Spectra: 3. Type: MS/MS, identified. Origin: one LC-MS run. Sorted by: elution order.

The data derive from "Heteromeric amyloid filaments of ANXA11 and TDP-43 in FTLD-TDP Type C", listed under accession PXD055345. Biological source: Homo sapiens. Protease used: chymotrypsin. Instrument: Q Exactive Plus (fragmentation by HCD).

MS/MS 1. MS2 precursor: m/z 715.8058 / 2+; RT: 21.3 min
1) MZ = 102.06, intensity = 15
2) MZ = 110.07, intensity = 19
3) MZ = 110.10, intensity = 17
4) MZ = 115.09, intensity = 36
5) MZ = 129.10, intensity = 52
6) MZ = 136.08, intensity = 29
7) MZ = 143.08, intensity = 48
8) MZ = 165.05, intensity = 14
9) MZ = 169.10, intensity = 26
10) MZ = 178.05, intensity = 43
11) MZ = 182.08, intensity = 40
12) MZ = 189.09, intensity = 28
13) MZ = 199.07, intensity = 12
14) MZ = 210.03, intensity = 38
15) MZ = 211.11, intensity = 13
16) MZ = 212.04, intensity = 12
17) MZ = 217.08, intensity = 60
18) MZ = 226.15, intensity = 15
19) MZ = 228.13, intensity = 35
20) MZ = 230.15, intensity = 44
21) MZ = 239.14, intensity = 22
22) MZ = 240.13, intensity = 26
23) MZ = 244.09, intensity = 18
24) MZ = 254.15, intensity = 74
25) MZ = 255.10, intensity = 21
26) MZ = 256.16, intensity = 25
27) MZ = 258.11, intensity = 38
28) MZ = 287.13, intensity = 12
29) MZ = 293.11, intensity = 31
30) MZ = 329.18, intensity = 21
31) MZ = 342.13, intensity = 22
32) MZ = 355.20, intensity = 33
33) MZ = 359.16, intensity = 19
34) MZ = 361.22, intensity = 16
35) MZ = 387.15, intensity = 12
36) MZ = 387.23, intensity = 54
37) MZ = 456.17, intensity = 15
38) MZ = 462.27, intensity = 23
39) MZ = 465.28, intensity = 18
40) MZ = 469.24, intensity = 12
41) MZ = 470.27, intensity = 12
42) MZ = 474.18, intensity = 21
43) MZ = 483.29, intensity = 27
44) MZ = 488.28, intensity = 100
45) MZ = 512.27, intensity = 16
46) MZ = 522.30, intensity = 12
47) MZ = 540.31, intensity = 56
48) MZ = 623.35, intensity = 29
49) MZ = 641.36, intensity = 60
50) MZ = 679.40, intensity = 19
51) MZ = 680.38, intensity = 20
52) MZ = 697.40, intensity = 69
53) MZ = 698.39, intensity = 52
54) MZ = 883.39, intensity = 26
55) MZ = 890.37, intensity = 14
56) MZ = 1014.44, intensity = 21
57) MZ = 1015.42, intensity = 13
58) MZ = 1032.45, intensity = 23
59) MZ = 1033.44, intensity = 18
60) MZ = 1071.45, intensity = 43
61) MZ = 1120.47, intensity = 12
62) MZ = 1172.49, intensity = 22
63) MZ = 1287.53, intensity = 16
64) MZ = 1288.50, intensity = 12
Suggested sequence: AADTGMNRSQSEY selected as M+1
Conf.: 0.99
Taxon: Homo sapiens; Observed mass: 1429.597 Da (M+1 peak); Residues whose order the peaks leave open: N7-Q10, S11-E12
What each peak is:
1) MZ = 102.06, intensity = 15, id = imm(E)
2) MZ = 110.07, intensity = 19, id = unknown
3) MZ = 110.10, intensity = 17, id = unknown
4) MZ = 115.09, intensity = 36, id = a2
5) MZ = 129.10, intensity = 52, id = unknown
6) MZ = 136.08, intensity = 29, id = imm(Y)
7) MZ = 143.08, intensity = 48, id = b2
8) MZ = 165.05, intensity = 14, id = unknown
9) MZ = 169.10, intensity = 26, id = unknown
10) MZ = 178.05, intensity = 43, id = unknown
11) MZ = 182.08, intensity = 40, id = y1
12) MZ = 189.09, intensity = 28, id = unknown
13) MZ = 199.07, intensity = 12, id = unknown
14) MZ = 210.03, intensity = 38, id = unknown
15) MZ = 211.11, intensity = 13, id = unknown
16) MZ = 212.04, intensity = 12, id = unknown
17) MZ = 217.08, intensity = 60, id = unknown
18) MZ = 226.15, intensity = 15, id = unknown
19) MZ = 228.13, intensity = 35, id = unknown
20) MZ = 230.15, intensity = 44, id = unknown
21) MZ = 239.14, intensity = 22, id = unknown
22) MZ = 240.13, intensity = 26, id = unknown
23) MZ = 244.09, intensity = 18, id = unknown
24) MZ = 254.15, intensity = 74, id = unknown
25) MZ = 255.10, intensity = 21, id = unknown
26) MZ = 256.16, intensity = 25, id = unknown
27) MZ = 258.11, intensity = 38, id = b3
28) MZ = 287.13, intensity = 12, id = unknown
29) MZ = 293.11, intensity = 31, id = y2-H2O
30) MZ = 329.18, intensity = 21, id = unknown
31) MZ = 342.13, intensity = 22, id = unknown
32) MZ = 355.20, intensity = 33, id = unknown
33) MZ = 359.16, intensity = 19, id = b4
34) MZ = 361.22, intensity = 16, id = unknown
35) MZ = 387.15, intensity = 12, id = unknown
36) MZ = 387.23, intensity = 54, id = unknown
37) MZ = 456.17, intensity = 15, id = unknown
38) MZ = 462.27, intensity = 23, id = unknown
39) MZ = 465.28, intensity = 18, id = unknown
40) MZ = 469.24, intensity = 12, id = unknown
41) MZ = 470.27, intensity = 12, id = unknown
42) MZ = 474.18, intensity = 21, id = unknown
43) MZ = 483.29, intensity = 27, id = unknown
44) MZ = 488.28, intensity = 100, id = unknown
45) MZ = 512.27, intensity = 16, id = unknown
46) MZ = 522.30, intensity = 12, id = unknown
47) MZ = 540.31, intensity = 56, id = unknown
48) MZ = 623.35, intensity = 29, id = unknown
49) MZ = 641.36, intensity = 60, id = unknown
50) MZ = 679.40, intensity = 19, id = unknown
51) MZ = 680.38, intensity = 20, id = unknown
52) MZ = 697.40, intensity = 69, id = unknown
53) MZ = 698.39, intensity = 52, id = unknown
54) MZ = 883.39, intensity = 26, id = y7
55) MZ = 890.37, intensity = 14, id = unknown
56) MZ = 1014.44, intensity = 21, id = y8
57) MZ = 1015.42, intensity = 13, id = b10-NH3
58) MZ = 1032.45, intensity = 23, id = b10
59) MZ = 1033.44, intensity = 18, id = unknown
60) MZ = 1071.45, intensity = 43, id = y9
61) MZ = 1120.47, intensity = 12, id = unknown
62) MZ = 1172.49, intensity = 22, id = y10
63) MZ = 1287.53, intensity = 16, id = y11
64) MZ = 1288.50, intensity = 12, id = unknown

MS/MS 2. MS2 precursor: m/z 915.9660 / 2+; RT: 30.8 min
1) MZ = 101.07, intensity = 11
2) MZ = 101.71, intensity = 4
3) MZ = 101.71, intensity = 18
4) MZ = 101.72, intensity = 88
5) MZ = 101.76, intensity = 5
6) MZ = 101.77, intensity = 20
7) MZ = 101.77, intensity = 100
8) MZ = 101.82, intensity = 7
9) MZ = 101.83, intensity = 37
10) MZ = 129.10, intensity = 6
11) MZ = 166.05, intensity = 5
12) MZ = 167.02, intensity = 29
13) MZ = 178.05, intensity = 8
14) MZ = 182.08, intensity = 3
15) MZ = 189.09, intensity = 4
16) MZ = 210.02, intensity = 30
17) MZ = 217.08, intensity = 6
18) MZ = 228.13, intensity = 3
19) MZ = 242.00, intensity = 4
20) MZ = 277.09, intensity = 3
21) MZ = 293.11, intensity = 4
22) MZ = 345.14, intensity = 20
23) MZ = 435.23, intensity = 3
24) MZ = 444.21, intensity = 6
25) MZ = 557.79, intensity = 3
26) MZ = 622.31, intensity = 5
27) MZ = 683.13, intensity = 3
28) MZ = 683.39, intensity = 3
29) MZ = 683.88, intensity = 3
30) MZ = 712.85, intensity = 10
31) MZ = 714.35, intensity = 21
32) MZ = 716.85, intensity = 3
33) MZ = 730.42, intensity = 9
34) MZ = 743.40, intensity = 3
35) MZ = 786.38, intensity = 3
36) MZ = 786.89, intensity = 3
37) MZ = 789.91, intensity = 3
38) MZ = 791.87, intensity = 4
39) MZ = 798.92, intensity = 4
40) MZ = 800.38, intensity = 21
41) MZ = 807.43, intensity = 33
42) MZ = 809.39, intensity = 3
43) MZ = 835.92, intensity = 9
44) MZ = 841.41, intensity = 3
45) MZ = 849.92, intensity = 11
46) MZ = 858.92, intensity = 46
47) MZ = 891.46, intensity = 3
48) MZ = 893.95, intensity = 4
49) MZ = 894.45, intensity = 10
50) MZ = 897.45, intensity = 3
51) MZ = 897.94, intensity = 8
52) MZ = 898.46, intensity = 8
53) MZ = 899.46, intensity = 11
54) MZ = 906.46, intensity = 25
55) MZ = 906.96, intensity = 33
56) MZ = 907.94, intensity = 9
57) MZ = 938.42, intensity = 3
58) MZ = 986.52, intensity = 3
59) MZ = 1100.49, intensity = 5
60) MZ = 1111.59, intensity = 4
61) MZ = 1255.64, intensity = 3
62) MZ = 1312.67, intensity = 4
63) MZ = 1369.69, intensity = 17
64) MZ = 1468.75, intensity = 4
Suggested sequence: SEQVGGGSGGAGRGGAASRVL selected as M+1
Conf.: 0.90
Taxon: Homo sapiens; Observed mass: 1829.917 Da (M+1 peak); Residues whose order the peaks leave open: S1-E2, G5-R13, G14-R19
What each peak is:
1) MZ = 101.07, intensity = 11, id = imm(Q)
2) MZ = 101.71, intensity = 4, id = unknown
3) MZ = 101.71, intensity = 18, id = unknown
4) MZ = 101.72, intensity = 88, id = unknown
5) MZ = 101.76, intensity = 5, id = unknown
6) MZ = 101.77, intensity = 20, id = unknown
7) MZ = 101.77, intensity = 100, id = unknown
8) MZ = 101.82, intensity = 7, id = unknown
9) MZ = 101.83, intensity = 37, id = unknown
10) MZ = 129.10, intensity = 6, id = unknown
11) MZ = 166.05, intensity = 5, id = unknown
12) MZ = 167.02, intensity = 29, id = unknown
13) MZ = 178.05, intensity = 8, id = unknown
14) MZ = 182.08, intensity = 3, id = unknown
15) MZ = 189.09, intensity = 4, id = a2
16) MZ = 210.02, intensity = 30, id = unknown
17) MZ = 217.08, intensity = 6, id = b2
18) MZ = 228.13, intensity = 3, id = unknown
19) MZ = 242.00, intensity = 4, id = unknown
20) MZ = 277.09, intensity = 3, id = unknown
21) MZ = 293.11, intensity = 4, id = unknown
22) MZ = 345.14, intensity = 20, id = b3
23) MZ = 435.23, intensity = 3, id = unknown
24) MZ = 444.21, intensity = 6, id = b4
25) MZ = 557.79, intensity = 3, id = unknown
26) MZ = 622.31, intensity = 5, id = unknown
27) MZ = 683.13, intensity = 3, id = unknown
28) MZ = 683.39, intensity = 3, id = unknown
29) MZ = 683.88, intensity = 3, id = unknown
30) MZ = 712.85, intensity = 10, id = unknown
31) MZ = 714.35, intensity = 21, id = unknown
32) MZ = 716.85, intensity = 3, id = unknown
33) MZ = 730.42, intensity = 9, id = y8
34) MZ = 743.40, intensity = 3, id = y18(2+)
35) MZ = 786.38, intensity = 3, id = unknown
36) MZ = 786.89, intensity = 3, id = unknown
37) MZ = 789.91, intensity = 3, id = unknown
38) MZ = 791.87, intensity = 4, id = b19-NH3(2+)
39) MZ = 798.92, intensity = 4, id = unknown
40) MZ = 800.38, intensity = 21, id = b19(2+)
41) MZ = 807.43, intensity = 33, id = y19(2+)
42) MZ = 809.39, intensity = 3, id = unknown
43) MZ = 835.92, intensity = 9, id = unknown
44) MZ = 841.41, intensity = 3, id = b20-NH3(2+)
45) MZ = 849.92, intensity = 11, id = b20(2+)
46) MZ = 858.92, intensity = 46, id = unknown
47) MZ = 891.46, intensity = 3, id = unknown
48) MZ = 893.95, intensity = 4, id = unknown
49) MZ = 894.45, intensity = 10, id = unknown
50) MZ = 897.45, intensity = 3, id = unknown
51) MZ = 897.94, intensity = 8, id = unknown
52) MZ = 898.46, intensity = 8, id = unknown
53) MZ = 899.46, intensity = 11, id = unknown
54) MZ = 906.46, intensity = 25, id = p-H2O(2+)
55) MZ = 906.96, intensity = 33, id = p-NH3(2+)
56) MZ = 907.94, intensity = 9, id = unknown
57) MZ = 938.42, intensity = 3, id = unknown
58) MZ = 986.52, intensity = 3, id = unknown
59) MZ = 1100.49, intensity = 5, id = unknown
60) MZ = 1111.59, intensity = 4, id = y13-NH3
61) MZ = 1255.64, intensity = 3, id = y15-NH3
62) MZ = 1312.67, intensity = 4, id = y16-NH3
63) MZ = 1369.69, intensity = 17, id = y17-NH3
64) MZ = 1468.75, intensity = 4, id = y18-NH3

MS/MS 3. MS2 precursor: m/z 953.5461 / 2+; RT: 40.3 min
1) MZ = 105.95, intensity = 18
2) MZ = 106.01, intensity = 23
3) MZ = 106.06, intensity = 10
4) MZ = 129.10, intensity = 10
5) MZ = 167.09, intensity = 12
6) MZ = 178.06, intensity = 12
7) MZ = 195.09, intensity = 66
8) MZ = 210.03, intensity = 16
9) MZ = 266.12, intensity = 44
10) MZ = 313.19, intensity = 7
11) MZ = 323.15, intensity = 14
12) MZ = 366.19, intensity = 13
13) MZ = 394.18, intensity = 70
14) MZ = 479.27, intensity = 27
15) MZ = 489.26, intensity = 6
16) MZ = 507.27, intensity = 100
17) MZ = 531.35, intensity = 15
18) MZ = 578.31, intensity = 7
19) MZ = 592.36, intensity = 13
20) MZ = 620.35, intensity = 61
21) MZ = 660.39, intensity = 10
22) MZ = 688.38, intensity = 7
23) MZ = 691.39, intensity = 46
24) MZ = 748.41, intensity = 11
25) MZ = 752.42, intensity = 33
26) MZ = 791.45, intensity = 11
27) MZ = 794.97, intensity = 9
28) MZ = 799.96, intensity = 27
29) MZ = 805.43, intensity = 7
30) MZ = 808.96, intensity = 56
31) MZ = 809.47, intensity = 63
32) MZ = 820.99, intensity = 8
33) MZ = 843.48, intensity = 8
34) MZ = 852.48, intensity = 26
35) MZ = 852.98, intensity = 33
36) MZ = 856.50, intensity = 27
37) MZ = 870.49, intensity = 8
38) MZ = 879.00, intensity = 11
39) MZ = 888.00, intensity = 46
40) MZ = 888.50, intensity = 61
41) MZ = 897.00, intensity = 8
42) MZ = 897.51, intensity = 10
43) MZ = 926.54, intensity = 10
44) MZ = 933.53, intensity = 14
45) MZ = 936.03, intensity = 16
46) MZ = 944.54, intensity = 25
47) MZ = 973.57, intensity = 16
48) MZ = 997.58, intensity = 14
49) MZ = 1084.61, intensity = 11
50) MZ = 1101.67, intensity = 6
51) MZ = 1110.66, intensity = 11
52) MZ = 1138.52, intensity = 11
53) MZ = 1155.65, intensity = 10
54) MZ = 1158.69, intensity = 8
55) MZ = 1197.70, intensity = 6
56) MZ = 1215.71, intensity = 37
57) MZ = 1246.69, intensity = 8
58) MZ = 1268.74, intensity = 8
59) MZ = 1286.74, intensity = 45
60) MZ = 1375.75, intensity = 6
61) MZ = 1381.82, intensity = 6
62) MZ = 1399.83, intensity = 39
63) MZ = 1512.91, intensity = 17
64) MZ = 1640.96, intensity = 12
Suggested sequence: GHAGAIIAGGKGGAKEKISAL
Conf.: 0.99
Precursor error: -1.0 ppm; Taxon: Homo sapiens; Observed mass: 1905.078 Da; Residues whose order the peaks leave open: G1-H2, G12-K15
What each peak is:
1) MZ = 105.95, intensity = 18, id = unknown
2) MZ = 106.01, intensity = 23, id = unknown
3) MZ = 106.06, intensity = 10, id = unknown
4) MZ = 129.10, intensity = 10, id = unknown
5) MZ = 167.09, intensity = 12, id = a2
6) MZ = 178.06, intensity = 12, id = unknown
7) MZ = 195.09, intensity = 66, id = b2
8) MZ = 210.03, intensity = 16, id = unknown
9) MZ = 266.12, intensity = 44, id = b3
10) MZ = 313.19, intensity = 7, id = internal AGAI
11) MZ = 323.15, intensity = 14, id = b4
12) MZ = 366.19, intensity = 13, id = a5
13) MZ = 394.18, intensity = 70, id = b5
14) MZ = 479.27, intensity = 27, id = a6
15) MZ = 489.26, intensity = 6, id = b6-H2O
16) MZ = 507.27, intensity = 100, id = b6
17) MZ = 531.35, intensity = 15, id = y5
18) MZ = 578.31, intensity = 7, id = unknown
19) MZ = 592.36, intensity = 13, id = a7
20) MZ = 620.35, intensity = 61, id = b7
21) MZ = 660.39, intensity = 10, id = y6
22) MZ = 688.38, intensity = 7, id = b16(2+)
23) MZ = 691.39, intensity = 46, id = b8
24) MZ = 748.41, intensity = 11, id = b9
25) MZ = 752.42, intensity = 33, id = b17(2+)
26) MZ = 791.45, intensity = 11, id = unknown
27) MZ = 794.97, intensity = 9, id = unknown
28) MZ = 799.96, intensity = 27, id = b18-H2O(2+)
29) MZ = 805.43, intensity = 7, id = b10
30) MZ = 808.96, intensity = 56, id = b18(2+)
31) MZ = 809.47, intensity = 63, id = b18(2+) M+1
32) MZ = 820.99, intensity = 8, id = y18(2+)
33) MZ = 843.48, intensity = 8, id = b19-H2O(2+)
34) MZ = 852.48, intensity = 26, id = b19(2+)
35) MZ = 852.98, intensity = 33, id = b19(2+) M+1
36) MZ = 856.50, intensity = 27, id = y19(2+)
37) MZ = 870.49, intensity = 8, id = unknown
38) MZ = 879.00, intensity = 11, id = b20-H2O(2+)
39) MZ = 888.00, intensity = 46, id = b20(2+)
40) MZ = 888.50, intensity = 61, id = b20(2+) M+1
41) MZ = 897.00, intensity = 8, id = unknown
42) MZ = 897.51, intensity = 10, id = unknown
43) MZ = 926.54, intensity = 10, id = unknown
44) MZ = 933.53, intensity = 14, id = b11
45) MZ = 936.03, intensity = 16, id = unknown
46) MZ = 944.54, intensity = 25, id = p-H2O(2+)
47) MZ = 973.57, intensity = 16, id = y10
48) MZ = 997.58, intensity = 14, id = unknown
49) MZ = 1084.61, intensity = 11, id = unknown
50) MZ = 1101.67, intensity = 6, id = y11
51) MZ = 1110.66, intensity = 11, id = unknown
52) MZ = 1138.52, intensity = 11, id = unknown
53) MZ = 1155.65, intensity = 10, id = unknown
54) MZ = 1158.69, intensity = 8, id = y12
55) MZ = 1197.70, intensity = 6, id = y13-H2O
56) MZ = 1215.71, intensity = 37, id = y13
57) MZ = 1246.69, intensity = 8, id = b15
58) MZ = 1268.74, intensity = 8, id = y14-H2O
59) MZ = 1286.74, intensity = 45, id = y14
60) MZ = 1375.75, intensity = 6, id = b16
61) MZ = 1381.82, intensity = 6, id = y15-H2O
62) MZ = 1399.83, intensity = 39, id = y15
63) MZ = 1512.91, intensity = 17, id = y16
64) MZ = 1640.96, intensity = 12, id = y18